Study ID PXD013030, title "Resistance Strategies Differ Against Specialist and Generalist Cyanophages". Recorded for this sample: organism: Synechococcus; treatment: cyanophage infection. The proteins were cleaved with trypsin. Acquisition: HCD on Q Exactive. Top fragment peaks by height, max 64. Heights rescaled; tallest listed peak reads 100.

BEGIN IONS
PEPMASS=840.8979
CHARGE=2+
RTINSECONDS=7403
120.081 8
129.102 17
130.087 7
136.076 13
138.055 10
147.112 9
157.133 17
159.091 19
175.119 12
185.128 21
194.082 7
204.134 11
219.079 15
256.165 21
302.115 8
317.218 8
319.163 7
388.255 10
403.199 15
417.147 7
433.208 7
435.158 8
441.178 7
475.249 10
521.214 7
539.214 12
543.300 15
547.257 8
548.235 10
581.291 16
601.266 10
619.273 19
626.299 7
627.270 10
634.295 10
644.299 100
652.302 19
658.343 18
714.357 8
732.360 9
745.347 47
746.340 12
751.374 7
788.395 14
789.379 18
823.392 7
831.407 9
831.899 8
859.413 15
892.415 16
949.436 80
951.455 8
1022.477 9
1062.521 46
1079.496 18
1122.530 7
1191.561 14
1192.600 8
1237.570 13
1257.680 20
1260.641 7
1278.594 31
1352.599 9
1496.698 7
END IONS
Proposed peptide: AIAM(+15.99)SELGFTPNNDGK
Confidence in the match: 99%
Other possibilities: none
Mods: oxidation on M4
Calculated monoisotopic mass: 1679.7825 Da
Matched intensity: 57%
Measured neutral mass: 1679.781 Da
Residues whose order the peaks leave open: A1-I2, P11-N12
Marked peaks:
ion	m/z
y1	147.112
y2	204.134
y3	319.163
y4	433.208
y6	644.299
y7	745.347
y8	892.415
y9	949.436
y10	1062.521
y11	1191.561
y12	1278.594
b2	185.128
b3	256.165
b4	403.199
b6	619.273
b7	732.360
b8	789.379
y1-H2O	129.102
y1-NH3	130.087
y6-NH3	627.270
b6-H2O	601.266
a2	157.133
parent-H2O++	831.899
int AM(+15.99)	219.079
imm(F)	120.081